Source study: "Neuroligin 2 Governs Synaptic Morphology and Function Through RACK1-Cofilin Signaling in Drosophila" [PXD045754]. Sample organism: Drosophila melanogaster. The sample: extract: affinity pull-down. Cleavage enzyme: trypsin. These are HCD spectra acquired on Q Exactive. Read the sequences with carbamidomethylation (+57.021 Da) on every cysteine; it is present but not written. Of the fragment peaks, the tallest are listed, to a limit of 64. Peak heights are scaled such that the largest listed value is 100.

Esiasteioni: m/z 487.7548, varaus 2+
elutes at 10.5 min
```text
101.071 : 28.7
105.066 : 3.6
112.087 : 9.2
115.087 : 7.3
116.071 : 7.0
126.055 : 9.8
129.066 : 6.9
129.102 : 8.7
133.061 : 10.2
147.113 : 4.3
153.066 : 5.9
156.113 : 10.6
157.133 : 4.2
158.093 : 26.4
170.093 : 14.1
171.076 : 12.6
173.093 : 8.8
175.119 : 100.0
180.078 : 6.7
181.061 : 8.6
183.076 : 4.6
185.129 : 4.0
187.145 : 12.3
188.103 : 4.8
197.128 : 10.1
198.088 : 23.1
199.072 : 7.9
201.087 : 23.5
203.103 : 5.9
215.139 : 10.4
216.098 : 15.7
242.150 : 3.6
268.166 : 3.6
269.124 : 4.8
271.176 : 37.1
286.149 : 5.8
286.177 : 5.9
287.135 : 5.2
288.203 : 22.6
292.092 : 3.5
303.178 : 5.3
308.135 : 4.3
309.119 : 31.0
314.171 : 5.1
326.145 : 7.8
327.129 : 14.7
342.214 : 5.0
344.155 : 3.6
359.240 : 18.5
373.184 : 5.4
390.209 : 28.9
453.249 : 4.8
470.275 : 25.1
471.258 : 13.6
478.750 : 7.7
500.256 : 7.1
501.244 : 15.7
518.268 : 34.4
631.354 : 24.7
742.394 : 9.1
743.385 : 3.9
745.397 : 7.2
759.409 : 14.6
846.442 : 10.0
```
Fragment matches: a1 at 101.071; imm(R-NH3) at 112.087; y1-NH3 at 158.093; y1 at 175.119; a2 at 188.103; b2-H2O at 198.088; b2-NH3 at 199.072; b2 at 216.098; internal QL at 242.150; y2-NH3 at 286.149; y2 at 303.178; b3-H2O at 326.145; b3-NH3 at 327.129; b3 at 344.155; y3-NH3 at 373.184; y3 at 390.209; prec-H2O++ at 478.750; y4-H2O at 500.256; y4-NH3 at 501.244; y4 at 518.268; y5 at 631.354; y6 at 759.409; y7 at 846.442
Assignment: QSQLQSQR - very high, 99%
Formula: C38H67N15O15; Bonds covered: 7 of 7; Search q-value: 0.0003; From protein: GH11711p (CG17093, Q9VKT1); Location: 662-669; Taxon: Drosophila melanogaster